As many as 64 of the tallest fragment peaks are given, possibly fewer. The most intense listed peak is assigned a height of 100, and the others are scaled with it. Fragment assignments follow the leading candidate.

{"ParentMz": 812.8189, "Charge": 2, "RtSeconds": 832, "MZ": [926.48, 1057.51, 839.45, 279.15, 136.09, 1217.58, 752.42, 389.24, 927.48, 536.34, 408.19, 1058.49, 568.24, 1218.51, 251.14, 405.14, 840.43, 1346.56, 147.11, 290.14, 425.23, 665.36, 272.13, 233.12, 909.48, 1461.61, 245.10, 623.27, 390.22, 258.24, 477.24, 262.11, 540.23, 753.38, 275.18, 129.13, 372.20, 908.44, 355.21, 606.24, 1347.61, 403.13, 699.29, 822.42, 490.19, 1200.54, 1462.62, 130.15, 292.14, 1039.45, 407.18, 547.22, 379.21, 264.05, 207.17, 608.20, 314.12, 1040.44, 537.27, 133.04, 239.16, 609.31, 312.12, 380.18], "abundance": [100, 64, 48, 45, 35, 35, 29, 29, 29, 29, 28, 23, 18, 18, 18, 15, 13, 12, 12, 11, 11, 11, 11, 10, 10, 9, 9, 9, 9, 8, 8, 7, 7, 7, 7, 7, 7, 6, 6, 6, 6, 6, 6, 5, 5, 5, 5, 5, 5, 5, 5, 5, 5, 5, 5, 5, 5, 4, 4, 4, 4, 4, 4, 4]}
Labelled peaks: 147.11 (y1 +K), 275.18 (y2 +Q), 389.24 (y3 +N), 536.34 (y4 +F), 665.36 (y5 +E), 752.42 (y6 +S), 839.45 (y7 +S), 926.48 (y8 +S), 1057.51 (y9 +M), 1217.58 (y10 +C[+57.0215]), 1346.56 (y11 +E), 1461.61 (y12 +D), 279.15 (b2 +YD), 408.19 (b3 +E), 568.24 (b4 +C[+57.0215]), 699.29 (b5 +M), 129.13 (y1-H2O), 258.24 (y2-NH3), 372.20 (y3-NH3), 822.42 (y7-NH3), 908.44 (y8-H2O), 909.48 (y8-NH3), 1039.45 (y9-H2O), 1200.54 (y10-NH3), 262.11 (b2-NH3), 251.14 (a2), 540.23 (a4), 537.27 (y4 M+1), 753.38 (y6 M+1), 840.43 (y7 M+1), 927.48 (y8 M+1), 1058.49 (y9 M+1), 1218.51 (y10 M+1), 1347.61 (y11 M+1), 1462.62 (y12 M+1)
Shortlist:
1. YDEC[+57.0215]MSSSEFNQK (high)
Mods: carbamidomethylation on C4 | Calculated mass: 1623.6181 Da | Protein: DSBA oxidoreductase (Nmar_0655, A9A3C2) | Location: 159-171 | Organism: Nitrosopumilus maritimus | Observed mass: 1623.623 Da | Order taken from the database: none

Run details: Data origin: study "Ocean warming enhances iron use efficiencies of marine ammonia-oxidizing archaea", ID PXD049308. The sample material stems from Nitrosopumilus maritimus SCM1. Digestion protease: trypsin. The mass spectrometer used for acquisition was Orbitrap Fusion. MS2 resolution: low (0.5 m/z tolerance).